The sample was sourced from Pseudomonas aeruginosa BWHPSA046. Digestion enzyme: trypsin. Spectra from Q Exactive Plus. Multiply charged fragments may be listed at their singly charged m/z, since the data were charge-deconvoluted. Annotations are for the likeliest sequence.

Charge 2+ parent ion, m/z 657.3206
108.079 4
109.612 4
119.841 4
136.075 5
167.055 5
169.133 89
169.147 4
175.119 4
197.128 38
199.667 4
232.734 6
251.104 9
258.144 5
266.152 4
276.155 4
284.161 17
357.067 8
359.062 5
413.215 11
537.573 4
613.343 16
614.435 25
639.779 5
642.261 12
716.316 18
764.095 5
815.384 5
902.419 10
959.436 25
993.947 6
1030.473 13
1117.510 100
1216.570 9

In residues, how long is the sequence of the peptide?
Length: 13 residues.

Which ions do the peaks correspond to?
y2 276.155
y3 413.215
y6 716.316
y7 815.384
y8 902.419
y9 959.436
y10 1030.473
y11 1117.510
y12 1216.570
b2 197.128
b3 284.161
y2-H2O 258.144
b3-H2O 266.152
a2 169.133

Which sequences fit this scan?
* PVSAGSVSSEHEK: very high

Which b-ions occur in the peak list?
b2 and b3.

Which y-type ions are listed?
y2, y3, y6, y7, y8, y9, y10, y11 and y12.

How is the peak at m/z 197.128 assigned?
The identity of the m/z 197.128 peak is b2: the first 2 residues (PV), charge 1+.

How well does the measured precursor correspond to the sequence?
The error is +0.6 ppm, given a calculated m/z of 657.3202.